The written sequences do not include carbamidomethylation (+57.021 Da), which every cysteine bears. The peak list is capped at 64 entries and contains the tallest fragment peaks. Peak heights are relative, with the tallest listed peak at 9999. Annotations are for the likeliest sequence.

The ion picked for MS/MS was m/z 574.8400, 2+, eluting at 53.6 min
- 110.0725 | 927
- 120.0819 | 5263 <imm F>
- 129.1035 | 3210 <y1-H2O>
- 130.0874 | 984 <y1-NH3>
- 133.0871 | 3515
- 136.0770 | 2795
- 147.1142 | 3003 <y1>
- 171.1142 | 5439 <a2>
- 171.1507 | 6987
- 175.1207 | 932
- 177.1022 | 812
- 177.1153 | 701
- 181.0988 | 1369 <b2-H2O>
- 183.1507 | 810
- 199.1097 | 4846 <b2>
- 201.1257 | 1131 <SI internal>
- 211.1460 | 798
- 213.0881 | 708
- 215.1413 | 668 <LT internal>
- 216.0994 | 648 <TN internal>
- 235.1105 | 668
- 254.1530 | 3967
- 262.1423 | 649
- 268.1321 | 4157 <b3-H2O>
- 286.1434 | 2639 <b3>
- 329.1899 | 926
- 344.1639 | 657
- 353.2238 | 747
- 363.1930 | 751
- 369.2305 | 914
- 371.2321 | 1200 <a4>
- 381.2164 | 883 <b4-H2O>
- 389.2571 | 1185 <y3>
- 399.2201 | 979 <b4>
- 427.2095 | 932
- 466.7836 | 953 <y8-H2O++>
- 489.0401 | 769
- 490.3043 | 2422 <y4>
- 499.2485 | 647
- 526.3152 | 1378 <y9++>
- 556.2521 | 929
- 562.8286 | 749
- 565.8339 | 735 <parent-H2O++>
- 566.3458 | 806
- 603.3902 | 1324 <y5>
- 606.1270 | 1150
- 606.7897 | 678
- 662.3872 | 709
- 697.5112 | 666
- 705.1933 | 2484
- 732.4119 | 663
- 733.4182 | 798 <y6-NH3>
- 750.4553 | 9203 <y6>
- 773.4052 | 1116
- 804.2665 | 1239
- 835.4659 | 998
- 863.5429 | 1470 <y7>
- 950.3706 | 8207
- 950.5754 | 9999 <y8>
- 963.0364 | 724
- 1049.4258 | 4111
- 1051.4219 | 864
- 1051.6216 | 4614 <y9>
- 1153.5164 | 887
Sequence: PTSIFLTNKK (prob. 0.99)
Modified residues: none; Chemical formula: C53H89N13O15; Monoisotopic mass: 1147.6601 Da; Error: +4.6 ppm; Matched intensity: 55%; Backbone bonds with an ion: 8 of 9; From protein: Protein arginine N-methyltransferase 5 (PRMT5, O14744); Residues the ladder does not order: N8-K9

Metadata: Sample source (organism): Homo sapiens. Note that fragmentation was by HCD.